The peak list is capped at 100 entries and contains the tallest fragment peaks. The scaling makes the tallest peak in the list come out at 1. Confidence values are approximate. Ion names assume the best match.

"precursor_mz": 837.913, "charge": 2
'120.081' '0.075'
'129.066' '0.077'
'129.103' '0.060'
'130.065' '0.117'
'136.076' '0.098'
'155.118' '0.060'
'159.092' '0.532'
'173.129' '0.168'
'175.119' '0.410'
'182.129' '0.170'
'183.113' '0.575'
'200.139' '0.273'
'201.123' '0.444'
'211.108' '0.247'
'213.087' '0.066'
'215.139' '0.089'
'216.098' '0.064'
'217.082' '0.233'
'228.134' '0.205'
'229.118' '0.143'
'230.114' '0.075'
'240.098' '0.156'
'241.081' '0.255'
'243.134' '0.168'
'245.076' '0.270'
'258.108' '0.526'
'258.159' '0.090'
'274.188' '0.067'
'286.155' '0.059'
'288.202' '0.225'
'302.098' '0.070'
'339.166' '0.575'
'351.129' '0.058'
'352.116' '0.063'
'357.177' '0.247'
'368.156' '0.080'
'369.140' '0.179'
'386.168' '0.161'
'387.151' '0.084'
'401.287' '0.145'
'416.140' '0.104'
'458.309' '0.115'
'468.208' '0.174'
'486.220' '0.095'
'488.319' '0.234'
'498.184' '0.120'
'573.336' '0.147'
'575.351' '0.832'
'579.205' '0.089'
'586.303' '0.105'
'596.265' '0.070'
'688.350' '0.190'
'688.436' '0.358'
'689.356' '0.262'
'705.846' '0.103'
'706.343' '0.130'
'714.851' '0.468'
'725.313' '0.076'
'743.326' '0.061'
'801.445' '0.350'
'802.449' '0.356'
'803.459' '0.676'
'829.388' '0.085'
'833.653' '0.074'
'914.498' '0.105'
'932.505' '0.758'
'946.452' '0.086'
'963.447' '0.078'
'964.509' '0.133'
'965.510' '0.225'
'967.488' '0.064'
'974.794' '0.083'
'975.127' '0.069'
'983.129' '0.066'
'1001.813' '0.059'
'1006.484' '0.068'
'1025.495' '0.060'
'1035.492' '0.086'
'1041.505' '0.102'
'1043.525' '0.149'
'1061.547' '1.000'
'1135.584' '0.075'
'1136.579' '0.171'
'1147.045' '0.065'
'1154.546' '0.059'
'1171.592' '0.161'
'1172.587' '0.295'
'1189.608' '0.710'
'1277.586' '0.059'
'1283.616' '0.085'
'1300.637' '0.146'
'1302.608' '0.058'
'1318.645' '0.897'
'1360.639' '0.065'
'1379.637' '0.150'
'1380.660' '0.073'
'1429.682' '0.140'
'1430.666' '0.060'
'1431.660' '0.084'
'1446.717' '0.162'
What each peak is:
175.12  y1
200.14  int(VQ-CO)
201.12  a2
211.11  b2-H2O
217.08  int(ED-CO)
228.13  int(VQ)
229.12  b2
230.11  int(QE-CO)
240.10  int(QE-H2O)
245.08  int(ED)
258.11  int(QE)
288.20  y2
339.17  b3-H2O
357.18  b3
368.16  int(QEQ-H2O)
369.14  int(EQE-H2O)
386.17  int(QEQ)
387.15  int(EQE)
401.29  y3
468.21  b4-H2O
486.22  b4
488.32  y4
575.35  y5
586.30  y10-H2O++
596.27  b5-H2O
688.44  y6
714.85  y12-H2O++
725.31  b6-H2O
743.33  b6
803.46  y7
914.50  y8-H2O
932.51  y8
1061.55  y9
1171.59  y10-H2O
1172.59  y10-NH3
1189.61  y10
1300.64  y11-H2O
1318.65  y11
1429.68  y12-NH3
1446.72  y12
Putative peptide: EVQEQEEDISSLIR
Match confidence: 99%
Theoretical neutral mass: 1673.8108 Da; From protein: DNA-dependent protein kinase catalytic subunit (PRKDC, P78527); Residues: 3219-3232; Observed mass: 1673.811 Da; Residues the ladder does not order: E1-V2

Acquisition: Organism of origin: Homo sapiens. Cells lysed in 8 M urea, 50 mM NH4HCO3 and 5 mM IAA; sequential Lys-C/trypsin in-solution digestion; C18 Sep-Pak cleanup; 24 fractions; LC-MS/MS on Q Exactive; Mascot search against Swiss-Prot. Conditions of this sample: run type: fraction series; strain: Hep3B; material: cells; health: hepatocellular carcinoma; method: Q Exactive, data-dependent LC-MS/MS; fraction: fraction 19. Tandem mass spectra were obtained by HCD.